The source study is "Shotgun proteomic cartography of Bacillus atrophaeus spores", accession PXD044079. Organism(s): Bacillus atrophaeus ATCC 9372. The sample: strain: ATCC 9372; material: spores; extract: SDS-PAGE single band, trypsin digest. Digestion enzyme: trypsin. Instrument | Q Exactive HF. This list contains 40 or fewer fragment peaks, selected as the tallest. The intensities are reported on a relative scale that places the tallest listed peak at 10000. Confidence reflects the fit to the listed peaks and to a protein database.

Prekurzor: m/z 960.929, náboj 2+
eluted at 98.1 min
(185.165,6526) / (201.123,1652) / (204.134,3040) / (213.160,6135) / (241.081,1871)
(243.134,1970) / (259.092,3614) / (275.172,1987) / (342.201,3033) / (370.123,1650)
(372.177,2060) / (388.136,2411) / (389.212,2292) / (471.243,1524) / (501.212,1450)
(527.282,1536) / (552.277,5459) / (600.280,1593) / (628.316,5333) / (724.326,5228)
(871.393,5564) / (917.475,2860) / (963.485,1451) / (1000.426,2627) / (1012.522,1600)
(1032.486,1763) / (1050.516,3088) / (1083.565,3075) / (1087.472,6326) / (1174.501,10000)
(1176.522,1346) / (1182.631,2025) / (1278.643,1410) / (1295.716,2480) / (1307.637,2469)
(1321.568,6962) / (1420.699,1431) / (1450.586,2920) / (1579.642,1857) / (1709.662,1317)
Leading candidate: VLEEEFSSEFGDYNAGK
Match confidence: confident, 99%
Could also be: -
PTMs: none
Theoretical neutral mass: 1919.8425 Da
Share of listed intensity explained: 68%
Taxon: Bacillus atrophaeus
Order not shown by the fragments: V1-L2, G11-D12, G16-K17
Annotation: 1174.501 = y11 | 1321.568 = y12 | 185.165 = a2 | 1087.472 = y10 | 213.160 = b2 | 871.393 = y8 | 552.277 = y5 | 724.326 = y7 | 259.092 = internal-EE | 204.134 = y2 | 342.201 = b3 | 1000.426 = y9 | 388.136 = internal-EEE | 389.212 = y4 | 372.177 = internal-LEE | 275.172 = y3 | 243.134 = internal-LE | 241.081 = internal-EE-H2O | 1579.642 = y14 | 370.123 = internal-EEE-H2O | 600.280 = b5 | 471.243 = b4